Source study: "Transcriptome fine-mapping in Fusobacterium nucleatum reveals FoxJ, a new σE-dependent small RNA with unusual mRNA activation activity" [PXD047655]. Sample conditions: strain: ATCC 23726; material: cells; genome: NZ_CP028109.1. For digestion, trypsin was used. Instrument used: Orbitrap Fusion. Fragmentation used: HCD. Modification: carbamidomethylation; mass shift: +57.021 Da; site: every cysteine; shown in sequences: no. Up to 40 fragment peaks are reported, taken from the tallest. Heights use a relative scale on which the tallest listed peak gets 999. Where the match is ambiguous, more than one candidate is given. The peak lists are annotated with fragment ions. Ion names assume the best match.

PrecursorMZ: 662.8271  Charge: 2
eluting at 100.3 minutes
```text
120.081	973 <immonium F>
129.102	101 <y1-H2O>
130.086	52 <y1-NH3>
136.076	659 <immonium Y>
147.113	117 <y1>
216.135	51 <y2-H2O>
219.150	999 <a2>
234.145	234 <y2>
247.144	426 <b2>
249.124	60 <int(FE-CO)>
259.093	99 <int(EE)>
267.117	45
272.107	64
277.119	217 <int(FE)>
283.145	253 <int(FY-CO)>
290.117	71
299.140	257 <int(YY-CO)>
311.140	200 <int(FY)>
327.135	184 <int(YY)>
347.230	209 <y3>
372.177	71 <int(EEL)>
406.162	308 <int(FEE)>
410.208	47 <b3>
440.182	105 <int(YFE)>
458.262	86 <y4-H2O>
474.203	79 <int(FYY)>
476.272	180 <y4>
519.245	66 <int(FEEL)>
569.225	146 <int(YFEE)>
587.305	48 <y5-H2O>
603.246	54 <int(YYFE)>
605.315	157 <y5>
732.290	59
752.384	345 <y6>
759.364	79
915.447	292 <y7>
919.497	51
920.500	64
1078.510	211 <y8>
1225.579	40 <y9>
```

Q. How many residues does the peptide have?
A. 10 residues long.

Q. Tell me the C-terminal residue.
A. K = lysine.

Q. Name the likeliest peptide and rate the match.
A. VFYYFEELSK
Match confidence: 0.99
Close rivals: none

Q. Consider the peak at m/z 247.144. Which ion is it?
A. m/z 247.144 is labelled b2, which refers to the first 2 residues (VF), charge 1+.

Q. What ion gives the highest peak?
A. The ion a2 accounts for m/z 219.150: the first 2 residues (VF), charge 1+, minus CO.